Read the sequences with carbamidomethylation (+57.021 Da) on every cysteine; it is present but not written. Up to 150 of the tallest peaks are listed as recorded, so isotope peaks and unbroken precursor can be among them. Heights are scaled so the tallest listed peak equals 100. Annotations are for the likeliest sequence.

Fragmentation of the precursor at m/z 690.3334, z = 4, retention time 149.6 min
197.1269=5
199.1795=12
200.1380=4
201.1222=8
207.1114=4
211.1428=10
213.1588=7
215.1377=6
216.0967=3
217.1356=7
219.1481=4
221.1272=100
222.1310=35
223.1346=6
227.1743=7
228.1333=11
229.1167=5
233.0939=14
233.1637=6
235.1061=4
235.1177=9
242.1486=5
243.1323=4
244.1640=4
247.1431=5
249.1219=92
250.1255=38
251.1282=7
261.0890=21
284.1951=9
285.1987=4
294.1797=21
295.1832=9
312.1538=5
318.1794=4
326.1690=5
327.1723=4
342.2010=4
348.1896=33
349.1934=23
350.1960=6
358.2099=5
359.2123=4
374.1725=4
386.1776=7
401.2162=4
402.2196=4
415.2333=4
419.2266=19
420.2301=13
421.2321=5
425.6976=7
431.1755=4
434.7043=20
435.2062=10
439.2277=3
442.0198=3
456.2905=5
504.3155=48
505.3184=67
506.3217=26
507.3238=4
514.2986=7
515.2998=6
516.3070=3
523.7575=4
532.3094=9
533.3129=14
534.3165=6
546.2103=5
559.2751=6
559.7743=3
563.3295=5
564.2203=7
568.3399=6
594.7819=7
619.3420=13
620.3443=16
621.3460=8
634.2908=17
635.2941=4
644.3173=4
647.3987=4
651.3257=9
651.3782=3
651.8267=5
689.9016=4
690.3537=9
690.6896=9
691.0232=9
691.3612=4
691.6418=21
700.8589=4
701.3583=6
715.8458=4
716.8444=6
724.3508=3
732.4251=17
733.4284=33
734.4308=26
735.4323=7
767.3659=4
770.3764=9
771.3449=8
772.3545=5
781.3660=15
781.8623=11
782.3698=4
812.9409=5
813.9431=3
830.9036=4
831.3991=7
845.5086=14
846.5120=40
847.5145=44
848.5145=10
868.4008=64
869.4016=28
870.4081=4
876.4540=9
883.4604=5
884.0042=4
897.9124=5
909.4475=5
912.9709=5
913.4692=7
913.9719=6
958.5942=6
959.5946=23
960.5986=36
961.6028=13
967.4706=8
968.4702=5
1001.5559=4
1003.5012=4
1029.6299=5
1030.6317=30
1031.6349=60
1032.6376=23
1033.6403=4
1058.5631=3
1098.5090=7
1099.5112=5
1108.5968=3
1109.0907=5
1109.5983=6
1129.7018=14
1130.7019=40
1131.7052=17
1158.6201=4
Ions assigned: 868.4008 [y7], 869.4016 [y7 isotope], 261.0890 [b2], 434.7043 [y7++], 634.2908 [y5], 781.3660 [b14++], 233.0939 [a2], 781.8623 [b14++ isotope], 435.2062 [y7++ isotope], 771.3449 [y6], 967.4706 [y8], 386.1776 [y6++], 1098.5090 [y9], 425.6976 [y7-H2O++], 831.3991 [b15++ isotope], 716.8444 [b13++], 559.2751 [b10++], 1099.5112 [y9 isotope], 909.4475 [b8], 968.4702 [y8 isotope], 772.3545 [y6 isotope], 782.3698 [b14++ 2nd isotope], 635.2941 [y5 isotope], 870.4081 [y7 2nd isotope], 830.9036 [b15++], 374.1725 [b3], 523.7575 [b9++], 724.3508 [y19+++], 559.7743 [b10++ isotope]
Possible sequences:
  MEIVDHALHALSDEVMVPHSGWER: 99%
Elemental formula: C120H184N34O37S2 | Calculated monoisotopic mass: 2757.3003 Da | Precursor mass error: +1.5 ppm | Intensity explained: 17% | Cleavages seen: 13 of 23 | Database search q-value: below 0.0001 | Protein's organism: Sparus aurata | Precursor neutral mass: 2757.304 Da | Residues the ladder does not order: M1-E2, V4-D5, H6-L8, L11-D13, S20-R24

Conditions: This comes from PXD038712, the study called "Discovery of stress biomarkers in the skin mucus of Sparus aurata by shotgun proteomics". The sample comes from Sparus aurata. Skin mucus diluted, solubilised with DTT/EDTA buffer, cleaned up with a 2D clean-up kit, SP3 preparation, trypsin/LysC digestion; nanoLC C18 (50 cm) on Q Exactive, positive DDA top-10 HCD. Sample conditions: material: skin mucus; treatment: hypoxia. The protease used was trypsin. MS used: Q Exactive.